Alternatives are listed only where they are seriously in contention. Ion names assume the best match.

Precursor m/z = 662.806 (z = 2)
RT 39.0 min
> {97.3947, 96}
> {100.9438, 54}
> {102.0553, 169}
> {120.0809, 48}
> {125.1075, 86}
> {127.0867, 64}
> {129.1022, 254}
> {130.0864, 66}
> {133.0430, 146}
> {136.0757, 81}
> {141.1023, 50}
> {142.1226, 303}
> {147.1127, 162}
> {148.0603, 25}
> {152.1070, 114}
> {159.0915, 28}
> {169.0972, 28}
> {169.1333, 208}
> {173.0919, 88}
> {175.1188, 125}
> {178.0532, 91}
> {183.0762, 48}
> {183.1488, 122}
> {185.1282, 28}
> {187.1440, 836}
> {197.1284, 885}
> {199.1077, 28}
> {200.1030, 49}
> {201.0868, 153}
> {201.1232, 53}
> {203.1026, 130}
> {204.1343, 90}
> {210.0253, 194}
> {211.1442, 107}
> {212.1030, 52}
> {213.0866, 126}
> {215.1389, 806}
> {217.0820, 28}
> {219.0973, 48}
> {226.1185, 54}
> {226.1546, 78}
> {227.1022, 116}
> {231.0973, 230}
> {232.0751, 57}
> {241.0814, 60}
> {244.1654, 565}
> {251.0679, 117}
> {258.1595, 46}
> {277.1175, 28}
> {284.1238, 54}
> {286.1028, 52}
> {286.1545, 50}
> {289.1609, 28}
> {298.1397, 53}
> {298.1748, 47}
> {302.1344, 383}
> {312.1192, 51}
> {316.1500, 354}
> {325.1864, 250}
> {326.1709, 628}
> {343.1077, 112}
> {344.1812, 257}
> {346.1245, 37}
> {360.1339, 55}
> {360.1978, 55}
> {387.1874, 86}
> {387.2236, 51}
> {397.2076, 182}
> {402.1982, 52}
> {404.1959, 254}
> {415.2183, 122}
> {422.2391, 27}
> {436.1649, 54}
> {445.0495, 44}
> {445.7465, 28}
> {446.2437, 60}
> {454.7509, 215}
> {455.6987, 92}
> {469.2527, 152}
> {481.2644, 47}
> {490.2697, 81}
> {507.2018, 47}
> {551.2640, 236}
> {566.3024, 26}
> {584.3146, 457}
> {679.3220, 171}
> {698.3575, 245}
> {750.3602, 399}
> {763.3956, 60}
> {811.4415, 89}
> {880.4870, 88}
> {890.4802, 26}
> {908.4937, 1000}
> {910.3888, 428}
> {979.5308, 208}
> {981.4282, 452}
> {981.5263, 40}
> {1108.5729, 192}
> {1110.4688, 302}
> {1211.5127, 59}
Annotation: 147.1127 y1 +K, 244.1654 y2 +P, 404.1959 y3 +C(cam), 551.2640 y4 +F, 679.3220 y5 +Q, 750.3602 y6 +A, 910.3888 y7 +C(cam), 455.6987 y7(2+), 981.4282 y8 +A, 1110.4688 y9 +E, 1211.5127 y10 +T, 215.1389 b2 +LT, 344.1812 b3 +E, 415.2183 b4 +A, 129.1022 y1-18, 130.0864 y1-17, 226.1546 y2-18, 197.1284 b2-18, 326.1709 b3-18, 397.2076 b4-18, 187.1440 a2, 387.2236 a4, 173.0919 int EA-28, 183.0762 int EA-18, 200.1030 int AQ, 201.0868 int EA, 203.1026 int TE-28, 213.0866 int TE-18, 231.0973 int TE, 232.0751 int AC(cam), 284.1238 int TEA-18, 302.1344 int TEA, 360.1339 int C(cam)AQ, 436.1649 int QFC(cam), 507.2018 int C(cam)AQF, 102.0553 imm. E, 120.0809 imm. F, 133.0430 imm. C(cam)
Possible peptides:
1. LTEAC(cam)AQFC(cam)PK	almost certain, 99%
Molecular formula: C56H89N15O18S2
Monoisotopic mass: 1323.5951 Da
Intensity explained: 57%
Backbone bonds with an ion: 10 of 10
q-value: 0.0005
Taxon: Porites lobata

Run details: Species sampled: Porites lobata. Conditions of this sample: material: coral fragment; extract: host S9 post-mitochondrial protein fraction, tryptic digest. Enzyme: trypsin. Precursors were fragmented using HCD; instrument: Q Exactive.